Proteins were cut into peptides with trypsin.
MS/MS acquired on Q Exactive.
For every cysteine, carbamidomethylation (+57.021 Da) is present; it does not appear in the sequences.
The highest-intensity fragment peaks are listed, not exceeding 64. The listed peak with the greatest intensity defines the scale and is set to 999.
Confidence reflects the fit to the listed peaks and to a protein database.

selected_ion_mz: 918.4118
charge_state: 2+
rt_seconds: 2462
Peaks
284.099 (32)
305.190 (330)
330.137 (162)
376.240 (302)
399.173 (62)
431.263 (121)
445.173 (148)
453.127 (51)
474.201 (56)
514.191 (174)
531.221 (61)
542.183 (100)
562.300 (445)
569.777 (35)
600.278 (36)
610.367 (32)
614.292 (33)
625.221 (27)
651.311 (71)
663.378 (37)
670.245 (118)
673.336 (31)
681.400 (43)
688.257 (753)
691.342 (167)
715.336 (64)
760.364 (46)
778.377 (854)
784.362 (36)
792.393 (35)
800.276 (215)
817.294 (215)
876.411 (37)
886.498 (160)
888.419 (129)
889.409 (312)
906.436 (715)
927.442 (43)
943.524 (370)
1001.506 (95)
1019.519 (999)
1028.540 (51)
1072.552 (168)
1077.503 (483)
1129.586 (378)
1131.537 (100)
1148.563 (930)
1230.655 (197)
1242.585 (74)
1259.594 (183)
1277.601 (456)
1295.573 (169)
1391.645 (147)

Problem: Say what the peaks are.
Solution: 1019.519 (y9); 1148.563 (y10); 778.377 (y7); 688.257 (b6); 906.436 (y8); 1277.601 (y11); 562.300 (y5); 889.409 (y8-NH3); 800.276 (b7-NH3); 817.294 (b7); 1259.594 (y11-H2O); 691.342 (y6); 445.173 (b4); 1391.645 (y12); 888.419 (y8-H2O); 670.245 (b6-H2O); 1131.537 (y10-NH3); 542.183 (b5-NH3); 1001.506 (y9-H2O); 531.221 (internal-QSEW); 474.201 (internal-SEWA); 760.364 (y7-H2O); 673.336 (y6-H2O)

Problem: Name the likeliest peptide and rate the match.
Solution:
  (pyro)-QFADNEELQSEWASAK - 99%

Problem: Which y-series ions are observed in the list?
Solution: y5, y6, y7, y8, y9, y10, y11 and y12.

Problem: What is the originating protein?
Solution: Alpha-glucan phosphorylase 2, cytosolic (PHS2, Q9SD76), residues 527 to 542 (not unique: other genes encoding it, 2).